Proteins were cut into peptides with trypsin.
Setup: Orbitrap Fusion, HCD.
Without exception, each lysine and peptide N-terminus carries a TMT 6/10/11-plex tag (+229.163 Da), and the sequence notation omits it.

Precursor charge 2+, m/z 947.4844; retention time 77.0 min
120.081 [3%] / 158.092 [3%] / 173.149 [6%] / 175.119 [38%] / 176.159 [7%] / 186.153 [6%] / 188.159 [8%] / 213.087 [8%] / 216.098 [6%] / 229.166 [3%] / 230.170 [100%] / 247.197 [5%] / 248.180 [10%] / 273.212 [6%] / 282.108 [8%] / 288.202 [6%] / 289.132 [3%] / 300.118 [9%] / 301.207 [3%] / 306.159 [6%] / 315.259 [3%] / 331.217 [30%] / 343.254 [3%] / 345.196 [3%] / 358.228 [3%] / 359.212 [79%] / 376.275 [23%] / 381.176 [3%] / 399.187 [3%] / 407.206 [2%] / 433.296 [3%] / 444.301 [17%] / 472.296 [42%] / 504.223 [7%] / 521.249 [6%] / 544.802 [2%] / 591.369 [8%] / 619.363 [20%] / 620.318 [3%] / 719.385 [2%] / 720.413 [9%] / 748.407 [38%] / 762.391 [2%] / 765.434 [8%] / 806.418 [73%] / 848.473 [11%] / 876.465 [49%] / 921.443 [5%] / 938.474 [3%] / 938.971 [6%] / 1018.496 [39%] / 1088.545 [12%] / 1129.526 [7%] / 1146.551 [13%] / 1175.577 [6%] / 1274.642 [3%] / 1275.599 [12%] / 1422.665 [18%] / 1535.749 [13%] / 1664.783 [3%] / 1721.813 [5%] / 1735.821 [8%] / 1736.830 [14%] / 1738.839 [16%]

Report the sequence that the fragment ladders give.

The precursor's neutral mass is 1892.954 Da, given m/z 947.4844 and charge 2+.

y ions: C-terminus first, starting mass water plus a proton (19.018):
y1 175.119: +156.101 = R
y2 306.159: +131.040 = M
y3 407.206: +101.047 = T
y4 521.249: +114.043 = N
y5 620.318: +99.069 = V
y6 719.385: +99.067 = V
y7 806.418: +87.033 = S
y8 921.443: +115.025 = D
y9 1018.496: +97.053 = P
y10 1146.551: +128.055 = Q
y11 1275.599: +129.048 = E
y12 1422.665: +147.066 = F
y13 1535.749: +113.084 = L/I
From the last y ion up to MH+: 358.21 = E with the terminal +229.16

Take a proton (1.007) as the start and read the b series from the N-terminus:
b1 359.212: +358.205 = E with the terminal +229.16
b2 472.296: +113.084 = L/I
b3 619.363: +147.067 = F
b4 748.407: +129.044 = E
b5 876.465: +128.058 = Q
b7 1088.545: +212.080 = possibly D + P (order not shown)
b8 1175.577: +87.032 = S
b9 1274.642: +99.065 = V

Matched peptide: EIFEQPDSVVNTMR. Calculated mass: 1892.951 Da. The masses do not tell L from I, so that choice is not read from the ladders.

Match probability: 99%
Peaks accounted for: 120.081 = immonium F | 158.092 = y1-NH3 | 175.119 = y1 | 213.087 = internal PD | 216.098 = internal NT | 230.170 = tag ion | 282.108 = internal PDS-H2O | 289.132 = y2-NH3 | 300.118 = internal PDS | 306.159 = y2 | 331.217 = a1 | 359.212 = b1 | 399.187 = internal PDSV | 407.206 = y3 | 444.301 = a2 | 472.296 = b2 | 504.223 = y4-NH3 | 521.249 = y4 | 591.369 = a3 | 619.363 = b3 | 620.318 = y5 | 719.385 = y6 | 720.413 = a4 | 748.407 = b4 | 806.418 = y7 | 848.473 = a5 | 876.465 = b5 | 921.443 = y8 | 938.474 = parent-H2O++ | 938.971 = parent-NH3++ | 1018.496 = y9 | 1088.545 = b7 | 1129.526 = y10-NH3 | 1146.551 = y10 | 1175.577 = b8 | 1274.642 = b9 | 1275.599 = y11 | 1422.665 = y12 | 1535.749 = y13